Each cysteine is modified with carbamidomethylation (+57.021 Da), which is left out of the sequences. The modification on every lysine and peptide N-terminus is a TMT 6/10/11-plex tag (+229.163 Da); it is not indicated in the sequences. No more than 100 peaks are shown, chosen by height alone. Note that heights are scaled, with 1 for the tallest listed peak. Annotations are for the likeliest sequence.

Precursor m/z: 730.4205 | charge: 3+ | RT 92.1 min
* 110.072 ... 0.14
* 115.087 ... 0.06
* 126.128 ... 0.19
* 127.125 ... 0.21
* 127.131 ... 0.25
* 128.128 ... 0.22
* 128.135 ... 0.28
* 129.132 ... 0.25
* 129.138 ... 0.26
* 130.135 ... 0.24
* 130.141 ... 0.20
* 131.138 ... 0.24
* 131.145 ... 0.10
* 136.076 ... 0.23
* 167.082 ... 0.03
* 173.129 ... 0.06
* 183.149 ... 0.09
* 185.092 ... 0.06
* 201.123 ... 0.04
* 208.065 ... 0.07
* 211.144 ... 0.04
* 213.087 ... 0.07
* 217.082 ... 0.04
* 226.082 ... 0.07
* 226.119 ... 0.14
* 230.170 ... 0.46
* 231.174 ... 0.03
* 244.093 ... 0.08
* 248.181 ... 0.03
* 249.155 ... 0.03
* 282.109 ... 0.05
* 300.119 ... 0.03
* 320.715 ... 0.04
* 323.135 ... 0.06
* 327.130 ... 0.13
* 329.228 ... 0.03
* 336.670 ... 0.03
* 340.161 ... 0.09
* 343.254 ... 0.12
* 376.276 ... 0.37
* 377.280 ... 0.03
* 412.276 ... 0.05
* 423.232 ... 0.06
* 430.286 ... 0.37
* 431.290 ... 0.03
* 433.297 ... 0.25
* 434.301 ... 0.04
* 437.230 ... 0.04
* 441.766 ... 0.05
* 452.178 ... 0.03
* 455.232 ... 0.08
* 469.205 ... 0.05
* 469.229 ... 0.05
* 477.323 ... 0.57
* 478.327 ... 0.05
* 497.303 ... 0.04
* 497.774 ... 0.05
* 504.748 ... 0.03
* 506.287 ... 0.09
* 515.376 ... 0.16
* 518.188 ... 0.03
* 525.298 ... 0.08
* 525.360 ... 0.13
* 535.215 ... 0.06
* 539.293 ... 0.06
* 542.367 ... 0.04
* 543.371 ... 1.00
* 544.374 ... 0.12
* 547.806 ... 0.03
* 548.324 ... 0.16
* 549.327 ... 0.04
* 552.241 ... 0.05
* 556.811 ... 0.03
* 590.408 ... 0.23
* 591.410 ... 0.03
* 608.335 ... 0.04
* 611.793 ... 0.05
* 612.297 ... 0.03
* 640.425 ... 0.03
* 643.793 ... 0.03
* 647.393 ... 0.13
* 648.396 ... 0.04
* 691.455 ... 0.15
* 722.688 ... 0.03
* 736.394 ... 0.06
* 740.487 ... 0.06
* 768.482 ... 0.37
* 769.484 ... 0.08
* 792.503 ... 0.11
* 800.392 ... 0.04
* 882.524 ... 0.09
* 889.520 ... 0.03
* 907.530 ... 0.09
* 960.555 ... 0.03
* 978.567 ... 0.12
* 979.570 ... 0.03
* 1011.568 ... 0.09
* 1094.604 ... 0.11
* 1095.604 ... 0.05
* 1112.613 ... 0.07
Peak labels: 376.276 [y1] | 477.323 [y2] | 590.408 [y3] | 691.455 [y4] | 792.503 [y5] | 907.530 [y6] | 978.567 [y7] | 343.254 [b1] | 430.286 [b2] | 543.371 [b3] | 640.425 [b4] | 768.482 [b5] | 882.524 [b6] | 1011.568 [b7] | 1112.613 [b8] | 889.520 [y6-H2O] | 960.555 [y7-H2O] | 412.276 [b2-H2O] | 525.360 [b3-H2O] | 1094.604 [b8-H2O] | 515.376 [a3] | 740.487 [a5] | 173.129 [internal SL-CO] | 183.149 [internal LP-CO] | 201.123 [internal SL] | 211.144 [internal LP] | 217.082 [internal DT] | 226.082 [internal NE-H2O] | 226.119 [internal PQ] | 244.093 [internal NE] | 340.161 [internal PQN] | 469.205 [internal PQNE] | 230.170 [tag ion] | 126.128 [reporter] | 127.125 [reporter] | 127.131 [reporter] | 128.128 [reporter] | 128.135 [reporter] | 129.132 [reporter] | 129.138 [reporter] | 130.135 [reporter] | 130.141 [reporter] | 131.138 [reporter] | 131.145 [reporter] | 231.174 [tag ion iso1] | 377.280 [y1 iso1] | 431.290 [b2 iso1] | 478.327 [y2 iso1] | 544.374 [b3 iso1] | 591.410 [y3 iso1] | 769.484 [b5 iso1] | 979.570 [y7 iso1] | 1095.604 [b8-H2O iso1]
Peptide matches:
  LSLPQNETVADTTLTK (confidence 0.99)
PTMs: only the fixed ones
Error: +1.8 ppm
Bond coverage: 15 of 15
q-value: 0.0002
Species: Homo sapiens
Observed mass: 2188.240 Da
Order not shown by the fragments: none

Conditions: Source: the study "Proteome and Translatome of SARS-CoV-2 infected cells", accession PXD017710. The sample is from Homo sapiens. Recorded for this sample: run type: fraction series; material: cells; fraction: 5. Digestion: trypsin. The spectra come from Q Exactive HF, and fragmentation was by HCD.